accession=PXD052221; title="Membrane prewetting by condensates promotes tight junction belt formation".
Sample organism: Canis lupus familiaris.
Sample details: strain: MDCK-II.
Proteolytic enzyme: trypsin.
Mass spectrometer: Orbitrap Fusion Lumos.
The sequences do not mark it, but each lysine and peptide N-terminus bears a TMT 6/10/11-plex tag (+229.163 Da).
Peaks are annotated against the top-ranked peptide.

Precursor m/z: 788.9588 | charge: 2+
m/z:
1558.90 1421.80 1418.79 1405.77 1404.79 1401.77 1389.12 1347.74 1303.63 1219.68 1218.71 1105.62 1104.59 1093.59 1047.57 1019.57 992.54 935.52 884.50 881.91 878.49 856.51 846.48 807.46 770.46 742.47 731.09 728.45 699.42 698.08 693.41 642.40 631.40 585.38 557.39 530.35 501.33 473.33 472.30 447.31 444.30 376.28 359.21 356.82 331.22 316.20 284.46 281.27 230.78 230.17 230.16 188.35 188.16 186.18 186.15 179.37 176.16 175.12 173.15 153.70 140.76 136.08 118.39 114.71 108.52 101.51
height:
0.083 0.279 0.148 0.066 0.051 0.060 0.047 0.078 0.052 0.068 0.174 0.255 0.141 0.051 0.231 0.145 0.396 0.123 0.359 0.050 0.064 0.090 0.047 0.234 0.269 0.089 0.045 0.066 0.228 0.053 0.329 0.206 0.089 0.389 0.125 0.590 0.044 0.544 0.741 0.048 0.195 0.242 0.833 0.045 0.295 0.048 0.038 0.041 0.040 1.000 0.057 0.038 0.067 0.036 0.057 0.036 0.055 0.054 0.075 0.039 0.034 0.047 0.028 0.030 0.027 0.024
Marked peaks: 376.28 y1, 473.33 y2, 530.35 y3, 693.41 y4, 807.46 y5, 878.49 y6, 935.52 y7, 992.54 y8, 1105.62 y9, 1218.71 y10, 359.21 b1, 472.30 b2, 585.38 b3, 642.40 b4, 699.42 b5, 770.46 b6, 884.50 b7, 1047.57 b8, 1104.59 b9, 331.22 a1, 444.30 a2, 557.39 a3, 742.47 a6, 856.51 a7, 1019.57 a8, 136.08 immonium Y, 230.17 tag ion
Best hit: ELLGGANYGPK (near certain)
Chemical formula: C66[13C]8H119N15[15N]2O20 | Monoisotopic mass: 1575.9026 Da | Mass error: +0.3 ppm | Bond coverage: 10 of 10 | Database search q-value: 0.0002 | Order taken from the database: none